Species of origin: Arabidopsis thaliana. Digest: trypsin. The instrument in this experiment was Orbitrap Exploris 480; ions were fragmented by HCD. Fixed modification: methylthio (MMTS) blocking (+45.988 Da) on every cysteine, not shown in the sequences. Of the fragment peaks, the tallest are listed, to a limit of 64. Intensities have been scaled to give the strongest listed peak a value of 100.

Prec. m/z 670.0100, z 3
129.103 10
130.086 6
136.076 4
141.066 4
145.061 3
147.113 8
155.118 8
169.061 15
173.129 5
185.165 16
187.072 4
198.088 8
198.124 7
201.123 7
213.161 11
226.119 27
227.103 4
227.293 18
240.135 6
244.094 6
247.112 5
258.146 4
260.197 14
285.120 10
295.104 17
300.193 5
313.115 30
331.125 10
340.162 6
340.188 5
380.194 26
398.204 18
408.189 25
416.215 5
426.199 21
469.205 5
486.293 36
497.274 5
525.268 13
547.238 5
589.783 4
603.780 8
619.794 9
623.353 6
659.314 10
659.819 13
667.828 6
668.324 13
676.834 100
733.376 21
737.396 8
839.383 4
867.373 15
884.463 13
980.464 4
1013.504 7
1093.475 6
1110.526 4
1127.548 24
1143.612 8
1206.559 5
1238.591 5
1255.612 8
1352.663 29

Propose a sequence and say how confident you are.
EGGSIVLPQNEFNHPELK - 0.99

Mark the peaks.
y1-18: 129.103
y1-17: 130.086
int(GS): 145.061
y1: 147.113
b2-18: 169.061
int(SI-28): 173.129
int(IV-28): 185.165
b2: 187.072
int(PQ-28): 198.124
int(SI): 201.123
int(IV): 213.161
int(PQ): 226.119
int(PE): 227.103
int(GSI-18): 240.135
b3: 244.094
int(GSI): 258.146
y2: 260.197
int(SIV): 300.193
b4-18: 313.115
b4: 331.125
int(PQN): 340.162
int(PEL): 340.188
b5-18: 426.199
int(PQNE): 469.205
y4: 486.293
b6-18: 525.268
y10-17^2: 619.794
y5: 623.353
y11-18^2: 667.828
y11-17^2: 668.324
y11^2: 676.834
y12^2: 733.376
y6: 737.396
y7: 884.463
y8: 1013.504
y9-17: 1110.526
y9: 1127.548
y10-17: 1238.591
y10: 1255.612
y11: 1352.663

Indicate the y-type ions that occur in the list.
y1, y2, y4, y5, y6, y7, y8, y9, y10, y11 and y12.

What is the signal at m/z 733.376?
At m/z 733.376: y12^2, corresponding to the last 12 residues (LPQNEFNHPELK), charge 2+.